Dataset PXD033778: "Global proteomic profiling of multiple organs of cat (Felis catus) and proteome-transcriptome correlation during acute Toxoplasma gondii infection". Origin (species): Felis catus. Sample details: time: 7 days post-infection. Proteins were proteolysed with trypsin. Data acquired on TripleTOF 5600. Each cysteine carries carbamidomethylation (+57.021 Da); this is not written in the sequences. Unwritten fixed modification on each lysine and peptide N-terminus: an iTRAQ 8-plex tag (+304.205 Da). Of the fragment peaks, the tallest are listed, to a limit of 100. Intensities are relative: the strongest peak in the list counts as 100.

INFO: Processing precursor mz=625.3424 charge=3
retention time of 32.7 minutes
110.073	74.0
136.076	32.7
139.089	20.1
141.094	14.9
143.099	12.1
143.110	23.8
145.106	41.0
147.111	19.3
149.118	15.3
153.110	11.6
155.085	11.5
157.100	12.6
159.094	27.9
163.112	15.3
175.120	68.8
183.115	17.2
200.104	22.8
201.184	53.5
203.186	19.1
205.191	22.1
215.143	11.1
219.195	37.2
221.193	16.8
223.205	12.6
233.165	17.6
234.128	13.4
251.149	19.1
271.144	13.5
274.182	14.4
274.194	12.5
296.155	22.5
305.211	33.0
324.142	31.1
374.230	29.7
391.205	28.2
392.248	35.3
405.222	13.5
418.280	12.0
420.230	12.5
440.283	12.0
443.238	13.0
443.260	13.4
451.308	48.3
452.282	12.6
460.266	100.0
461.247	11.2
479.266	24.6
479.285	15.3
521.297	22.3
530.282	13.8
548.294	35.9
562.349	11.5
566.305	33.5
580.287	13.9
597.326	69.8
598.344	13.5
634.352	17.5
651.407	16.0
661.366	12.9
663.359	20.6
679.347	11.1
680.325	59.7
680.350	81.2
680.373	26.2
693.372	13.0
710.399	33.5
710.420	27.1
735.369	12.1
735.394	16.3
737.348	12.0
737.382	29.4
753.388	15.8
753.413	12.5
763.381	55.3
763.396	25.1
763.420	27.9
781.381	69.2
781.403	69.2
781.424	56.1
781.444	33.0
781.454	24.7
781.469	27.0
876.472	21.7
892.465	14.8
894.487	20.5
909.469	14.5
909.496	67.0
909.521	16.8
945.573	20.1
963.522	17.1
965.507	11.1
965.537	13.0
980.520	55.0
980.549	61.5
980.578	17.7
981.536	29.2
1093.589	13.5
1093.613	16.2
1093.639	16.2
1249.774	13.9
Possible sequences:
  SSSNTLAQALHWVR, very high
Modified residues: only the fixed ones | Intensity explained: 39% | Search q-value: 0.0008 | Measured neutral mass: 1873.005 Da
Explained peaks:
  110.073 H immonium
  159.094 W immonium
  175.120 y1
  271.144 internal AQA
  274.182 y2
  305.211 tag ion
  392.248 b1
  443.238 y3-NH3
  460.266 y3
  479.285 b2
  548.294 b3-H2O
  566.305 b3
  597.326 y4
  680.350 b4
  693.372 y5-NH3
  710.420 y5
  753.413 a5
  763.396 b5-H2O
  781.403 b5
  781.444 y6
  876.472 b6-H2O
  892.465 y7-NH3
  894.487 b6
  909.496 y7
  963.522 y8-NH3
  965.507 b7
  980.549 y8
  1093.589 b8
  1093.639 y9